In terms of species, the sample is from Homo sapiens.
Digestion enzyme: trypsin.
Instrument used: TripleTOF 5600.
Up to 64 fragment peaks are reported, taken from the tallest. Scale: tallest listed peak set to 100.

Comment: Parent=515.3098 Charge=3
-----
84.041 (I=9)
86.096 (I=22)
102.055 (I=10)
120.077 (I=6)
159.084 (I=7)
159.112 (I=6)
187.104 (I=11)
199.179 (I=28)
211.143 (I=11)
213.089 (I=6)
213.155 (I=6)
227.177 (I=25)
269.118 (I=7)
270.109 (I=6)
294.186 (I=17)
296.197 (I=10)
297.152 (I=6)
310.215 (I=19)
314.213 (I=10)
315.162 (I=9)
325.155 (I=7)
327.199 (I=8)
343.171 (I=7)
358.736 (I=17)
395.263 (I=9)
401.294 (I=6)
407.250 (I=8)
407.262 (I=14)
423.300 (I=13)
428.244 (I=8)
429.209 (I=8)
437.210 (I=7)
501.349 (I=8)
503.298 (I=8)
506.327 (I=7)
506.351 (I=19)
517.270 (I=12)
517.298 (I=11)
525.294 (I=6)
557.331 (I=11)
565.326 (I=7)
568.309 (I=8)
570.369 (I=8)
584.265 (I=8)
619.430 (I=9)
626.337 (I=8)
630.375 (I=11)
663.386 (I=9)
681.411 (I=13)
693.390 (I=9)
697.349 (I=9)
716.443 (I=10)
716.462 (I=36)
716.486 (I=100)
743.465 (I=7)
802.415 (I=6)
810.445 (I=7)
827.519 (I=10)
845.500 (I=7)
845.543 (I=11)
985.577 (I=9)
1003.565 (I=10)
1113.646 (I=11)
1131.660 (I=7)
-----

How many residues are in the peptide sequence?
Length: 14 residues.

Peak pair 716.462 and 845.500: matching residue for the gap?
Gap of 129.038 observed, consistent with residue mass 129.043 for glutamate (E).

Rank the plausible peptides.
#1 ILSVQGTEPLVLFK, very strong

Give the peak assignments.
y2 at 294.186; y3 at 407.262; y4 at 506.327; y5 at 619.430; y5++ at 310.215; y6 at 716.462; y6++ at 358.736; y7 at 845.500; y9 at 1003.565; y10 at 1131.660; b2 at 227.177; b3 at 314.213; y9-H2O at 985.577; y10-H2O at 1113.646; b3-H2O at 296.197; b4-H2O at 395.263; b8-H2O at 810.445; a2 at 199.179; imm L/I at 86.096; imm E at 102.055

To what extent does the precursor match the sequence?
With a calculated m/z of 515.3080, the error comes to +3.5 ppm.